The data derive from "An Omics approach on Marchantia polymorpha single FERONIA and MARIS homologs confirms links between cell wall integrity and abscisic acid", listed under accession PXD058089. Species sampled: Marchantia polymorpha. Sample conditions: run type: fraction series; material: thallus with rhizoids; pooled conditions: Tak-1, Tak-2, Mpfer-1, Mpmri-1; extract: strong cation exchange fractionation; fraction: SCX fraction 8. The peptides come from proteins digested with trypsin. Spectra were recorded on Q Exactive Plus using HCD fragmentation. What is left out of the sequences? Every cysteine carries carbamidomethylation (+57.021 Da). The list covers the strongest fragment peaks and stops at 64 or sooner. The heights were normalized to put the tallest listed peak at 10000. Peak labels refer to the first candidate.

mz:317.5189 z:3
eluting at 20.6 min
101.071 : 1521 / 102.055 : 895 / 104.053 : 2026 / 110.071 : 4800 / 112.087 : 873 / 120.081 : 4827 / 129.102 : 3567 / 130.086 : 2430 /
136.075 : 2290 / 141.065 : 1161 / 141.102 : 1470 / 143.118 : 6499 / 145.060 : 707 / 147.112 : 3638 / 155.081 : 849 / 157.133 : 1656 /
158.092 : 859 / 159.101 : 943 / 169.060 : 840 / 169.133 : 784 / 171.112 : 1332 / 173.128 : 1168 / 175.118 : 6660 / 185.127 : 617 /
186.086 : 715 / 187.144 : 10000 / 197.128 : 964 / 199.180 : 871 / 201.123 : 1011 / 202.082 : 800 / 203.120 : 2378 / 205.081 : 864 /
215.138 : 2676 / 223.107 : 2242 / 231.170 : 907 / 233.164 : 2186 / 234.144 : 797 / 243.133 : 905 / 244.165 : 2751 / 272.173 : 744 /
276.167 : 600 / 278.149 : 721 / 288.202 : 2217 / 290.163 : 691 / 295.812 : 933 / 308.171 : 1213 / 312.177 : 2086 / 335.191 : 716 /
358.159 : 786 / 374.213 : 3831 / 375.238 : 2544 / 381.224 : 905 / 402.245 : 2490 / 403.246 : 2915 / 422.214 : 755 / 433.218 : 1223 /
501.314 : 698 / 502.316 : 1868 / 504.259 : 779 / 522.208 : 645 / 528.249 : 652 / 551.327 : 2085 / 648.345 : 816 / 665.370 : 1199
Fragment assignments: 110.071 (imm. H), 129.102 (y1-H2O), 130.086 (y1-NH3), 147.112 (y1), 187.144 (a2), 197.128 (b2-H2O), 215.138 (b2), 244.165 (y2), 276.167 (y5++), 308.171 (int GLH), 381.224 (y3), 422.214 (int NGLH), 551.327 (y5), 648.345 (y6-NH3), 665.370 (y6)
Proposed peptide: TLANGLHPK
Confidence: 99%
PTMs: none; Calculated monoisotopic mass: 949.5345 Da; Explained intensity: 33%; Bonds covered: 6 of 8; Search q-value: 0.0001; Order not fixed by the main ion series: T1-L2, G5-L6